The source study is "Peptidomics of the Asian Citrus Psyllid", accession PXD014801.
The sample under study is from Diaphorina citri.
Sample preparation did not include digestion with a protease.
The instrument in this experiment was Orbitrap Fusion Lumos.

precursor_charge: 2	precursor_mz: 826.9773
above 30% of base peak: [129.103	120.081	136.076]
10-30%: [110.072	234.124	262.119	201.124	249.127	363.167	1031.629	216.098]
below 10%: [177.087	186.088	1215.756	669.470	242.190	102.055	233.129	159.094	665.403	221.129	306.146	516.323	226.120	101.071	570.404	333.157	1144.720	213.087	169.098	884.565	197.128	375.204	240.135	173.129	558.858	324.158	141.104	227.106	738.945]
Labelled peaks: 177.087: y2 +TG; 324.158: y3 +F; 242.190: b2 +KL; 570.404: b5 +KTV; 669.470: b6 +V; 884.565: b8 +TN; 1031.629: b9 +F; 516.323: b9++; 1144.720: b10 +L; 1215.756: b11 +A; 665.403: b12++ +N; 738.945: b13++ +F; 306.146: y3-H2O; 333.157: internal-ANF; 363.167: internal-TNF; 375.204: internal-NFL; 120.081: Imm-F
Best candidate: KLKTVVTNFLANFTG (confidence 0.90)
PTMs: none
Calculated mass: 1651.9297 Da
Matched intensity: 34%
Cleavages seen: 9 of 14
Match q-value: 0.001